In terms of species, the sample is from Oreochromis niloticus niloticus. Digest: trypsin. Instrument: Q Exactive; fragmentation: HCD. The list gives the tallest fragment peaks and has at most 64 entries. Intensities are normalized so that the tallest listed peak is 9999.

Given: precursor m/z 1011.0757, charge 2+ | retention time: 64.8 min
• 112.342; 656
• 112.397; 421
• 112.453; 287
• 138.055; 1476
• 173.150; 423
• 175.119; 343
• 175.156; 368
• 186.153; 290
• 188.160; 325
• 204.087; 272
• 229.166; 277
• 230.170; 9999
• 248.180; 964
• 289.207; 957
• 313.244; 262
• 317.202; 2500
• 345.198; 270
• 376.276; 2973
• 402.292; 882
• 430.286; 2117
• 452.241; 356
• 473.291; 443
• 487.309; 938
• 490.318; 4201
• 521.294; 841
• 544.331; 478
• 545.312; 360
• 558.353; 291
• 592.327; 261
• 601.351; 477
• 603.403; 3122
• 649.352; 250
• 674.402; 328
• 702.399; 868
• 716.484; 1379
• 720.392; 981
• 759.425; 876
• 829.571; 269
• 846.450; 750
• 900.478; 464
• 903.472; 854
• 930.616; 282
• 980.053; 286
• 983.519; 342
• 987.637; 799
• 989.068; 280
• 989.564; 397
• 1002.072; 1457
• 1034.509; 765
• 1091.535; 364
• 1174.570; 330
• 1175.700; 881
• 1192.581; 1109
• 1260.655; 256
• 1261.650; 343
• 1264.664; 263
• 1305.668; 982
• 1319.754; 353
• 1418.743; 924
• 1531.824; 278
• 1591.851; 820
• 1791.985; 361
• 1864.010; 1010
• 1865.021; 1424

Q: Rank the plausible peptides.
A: (tmt)-SLGGGTGSGMGTLIINK(tmt)
How sure: 99%
Also possible: none found

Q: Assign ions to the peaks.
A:
| m/z | ion |
|---|---|
| 376.28 | y1 |
| 490.32 | y2 |
| 603.40 | y3 |
| 716.48 | y4 |
| 829.57 | y5 |
| 930.62 | y6 |
| 987.64 | y7 |
| 1175.70 | y9 |
| 1319.75 | y11 |
| 1591.85 | y15 |
| 317.20 | b1 |
| 430.29 | b2 |
| 487.31 | b3 |
| 544.33 | b4 |
| 601.35 | b5 |
| 702.40 | b6 |
| 759.43 | b7 |
| 846.45 | b8 |
| 903.47 | b9 |
| 1034.51 | b10 |
| 1091.54 | b11 |
| 1192.58 | b12 |
| 1305.67 | b13 |
| 1418.74 | b14 |
| 1531.82 | b15 |
| 473.29 | y2-NH3 |
| 1174.57 | b12-H2O |
| 289.21 | a1 |
| 402.29 | a2 |
| 674.40 | a6 |
| 1002.07 | p-H2O++ |
| 230.17 | whole tag |

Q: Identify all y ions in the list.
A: y1, y2, y3, y4, y5, y6, y7, y9, y11 and y15.